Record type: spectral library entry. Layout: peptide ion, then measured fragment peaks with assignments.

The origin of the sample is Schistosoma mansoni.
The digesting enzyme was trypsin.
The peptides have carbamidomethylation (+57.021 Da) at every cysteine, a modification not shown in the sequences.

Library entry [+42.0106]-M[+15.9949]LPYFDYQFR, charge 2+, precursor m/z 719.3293
110.072[18]
112.622[3]
119.049[3]
120.081[23] imm. F
129.102[22]
136.076[24] imm. Y
147.113[5]
159.092[5]
162.058[3] a1
170.600[3]
175.119[14] y1
190.053[86] b1
200.218[3]
233.129[39] int. PY-CO
261.124[6] int. PY
288.315[3]
292.129[3] int. YQ
303.136[4] b2
312.374[3]
315.174[3]
322.187[5] y2
392.774[5]
392.824[8]
392.862[9]
392.898[11]
392.922[4]
408.192[4] int. PYF
450.245[3] y3
523.218[6] int. PYFD
613.309[44] y4
705.826[5]
728.336[32] y5
867.337[5]
869.800[5]
875.403[70] y6
890.082[6]
956.084[5]
1038.474[48] y7
1135.521[100] y8
1329.108[6]
Probability: 0.99

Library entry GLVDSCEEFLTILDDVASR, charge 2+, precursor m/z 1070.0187
171.113[15] b2
174.436[5]
175.119[4] y1
200.239[4]
262.151[4] y2
270.181[4] b3
288.337[4]
303.505[9]
333.188[15] y3
367.299[4]
392.473[7]
400.164[4]
419.123[6] int. CEE
432.257[24] y4
530.125[4]
530.269[4]
547.283[35] y5
587.399[4]
654.302[5]
662.309[24] y6
756.641[4]
760.735[4]
775.396[63] y7
817.337[5]
879.566[5]
888.477[41] y8
927.563[5]
989.526[100] y9
1102.612[65] y10
1249.679[68] y11
1296.793[6]
1379.717[25]
1507.754[43] y13
1569.762[8]
1570.003[41]
1667.777[12]
1755.809[17]
1869.833[13]
2120.305[10]
2129.136[8]
Probability: 0.99